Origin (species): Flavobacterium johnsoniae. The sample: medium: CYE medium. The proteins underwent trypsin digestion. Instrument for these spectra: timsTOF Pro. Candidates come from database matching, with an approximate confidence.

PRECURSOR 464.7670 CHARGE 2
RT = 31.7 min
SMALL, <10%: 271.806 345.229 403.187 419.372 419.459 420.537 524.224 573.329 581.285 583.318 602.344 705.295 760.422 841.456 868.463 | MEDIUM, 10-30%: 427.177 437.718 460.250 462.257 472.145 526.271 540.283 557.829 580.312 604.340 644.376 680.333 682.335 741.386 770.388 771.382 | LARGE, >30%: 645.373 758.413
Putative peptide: AVNAIDGIR (99%)
Chemical formula: C39H69N13O13 | Monoisotopic mass: 927.5138 Da | Backbone bonds with an ion: 5 of 8 | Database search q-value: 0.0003 | Observed mass: 927.519 Da | Order not fixed by the main ion series: A1-V2, G7-R9
What each peak is:
y7: 758.413
y6: 644.376
y7-NH3: 741.386
y4: 460.250
y3: 345.229
y5: 573.329